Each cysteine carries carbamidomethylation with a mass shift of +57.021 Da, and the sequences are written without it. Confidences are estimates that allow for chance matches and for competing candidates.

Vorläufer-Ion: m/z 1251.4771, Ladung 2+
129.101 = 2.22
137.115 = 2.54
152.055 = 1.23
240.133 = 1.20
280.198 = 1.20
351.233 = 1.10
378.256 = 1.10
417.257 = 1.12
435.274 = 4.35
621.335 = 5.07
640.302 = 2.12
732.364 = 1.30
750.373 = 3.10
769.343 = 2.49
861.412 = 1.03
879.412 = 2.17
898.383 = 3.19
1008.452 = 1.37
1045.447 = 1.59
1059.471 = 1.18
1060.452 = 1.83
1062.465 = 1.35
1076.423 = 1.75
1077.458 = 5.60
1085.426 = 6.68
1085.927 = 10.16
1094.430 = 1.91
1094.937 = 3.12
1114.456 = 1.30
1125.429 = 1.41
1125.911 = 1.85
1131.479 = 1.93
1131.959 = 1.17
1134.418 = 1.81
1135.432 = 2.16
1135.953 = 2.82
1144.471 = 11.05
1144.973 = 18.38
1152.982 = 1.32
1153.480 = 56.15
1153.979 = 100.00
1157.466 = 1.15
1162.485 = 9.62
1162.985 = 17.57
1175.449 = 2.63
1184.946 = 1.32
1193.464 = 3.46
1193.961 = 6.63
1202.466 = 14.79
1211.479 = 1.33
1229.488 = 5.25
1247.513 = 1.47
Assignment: R(+10)IACEEEFS(ph)DS(ph)EEEGEGGR(+10)K(+8), 0.99
PTMs: a heavy SILAC label on R1, phosphorylation on S9, phosphorylation on S11, a heavy SILAC label on R19 and a heavy SILAC label on K20; Calculated monoisotopic mass: 2500.9449 Da; Precursor mass error: -2.1 ppm; Cleavages seen: 13 of 19; From protein: Histone deacetylase 1 (HDAC1, Q13547); Protein's organism: Homo sapiens; Measured neutral mass: 2500.940 Da
Annotated peaks:
  378.256 y3 +GR(+10)K(+8)
  435.274 y4 +G
  621.335 y6 +GE
  750.373 y7 +E
  879.412 y8 +E
  1008.452 y9 +E
  1175.449 y10 +S(ph)
  280.198 b2 +R(+10)I
  351.233 b3 +A
  640.302 b5 +CE
  769.343 b6 +E
  898.383 b7 +E
  1045.447 b8 +F
  137.115 y1-H2O
  417.257 y4-H2O
  732.364 y7-H2O
  861.412 y8-H2O
  1114.456 b9-H3PO4
  1229.488 b10-H3PO4
  1125.429 b19-H3PO4++
  1202.466 p-H3PO4++
  1125.911 b19-H3PO4++ M+1

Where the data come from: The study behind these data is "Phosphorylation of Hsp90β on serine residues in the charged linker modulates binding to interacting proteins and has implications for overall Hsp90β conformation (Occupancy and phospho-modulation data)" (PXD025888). This sample is of Homo sapiens origin. Data were collected on Orbitrap Fusion.